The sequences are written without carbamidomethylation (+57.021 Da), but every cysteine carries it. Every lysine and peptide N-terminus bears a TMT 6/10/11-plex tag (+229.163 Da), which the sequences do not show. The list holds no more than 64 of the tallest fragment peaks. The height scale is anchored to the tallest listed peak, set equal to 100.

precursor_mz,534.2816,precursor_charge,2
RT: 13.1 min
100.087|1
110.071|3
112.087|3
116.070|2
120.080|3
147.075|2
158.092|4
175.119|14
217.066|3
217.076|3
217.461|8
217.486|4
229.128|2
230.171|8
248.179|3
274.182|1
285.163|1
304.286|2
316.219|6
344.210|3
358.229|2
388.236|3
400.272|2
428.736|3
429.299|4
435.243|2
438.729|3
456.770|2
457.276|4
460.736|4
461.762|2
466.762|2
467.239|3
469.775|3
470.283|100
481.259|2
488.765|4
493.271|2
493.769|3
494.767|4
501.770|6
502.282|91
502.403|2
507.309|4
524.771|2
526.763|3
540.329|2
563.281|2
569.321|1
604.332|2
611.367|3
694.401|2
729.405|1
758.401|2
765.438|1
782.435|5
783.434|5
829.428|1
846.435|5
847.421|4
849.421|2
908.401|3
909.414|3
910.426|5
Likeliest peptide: NLM(ox)AM(ox)AR
Estimated confidence: high
Molecular formula: C40[13C]4H79N12[15N]O13S2
Theoretical neutral mass: 1066.5466 Da
Share of listed intensity explained: 37%
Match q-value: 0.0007
Organism: Rattus norvegicus
Residues whose order the peaks leave open: L2-M3, A4-A6
What each peak is:
- y1, 175.12
- b1, 344.21
- b3, 604.33
- y1-NH3, 158.09
- y2-NH3, 229.13
- b4-CH4SO, 611.37
- b5-CH4SO, 758.40
- a1, 316.22
- a2, 429.30
- precursor-CH4SO++, 502.28
- immonium R-NH3, 112.09
- cleaved tag, 230.17

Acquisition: The material is from Rattus norvegicus. The sample: material: adenohypophysis; multiplexed conditions: negative control and GnRH (gonadorelin) treated. Protease: trypsin. These are HCD spectra acquired on Q Exactive HF.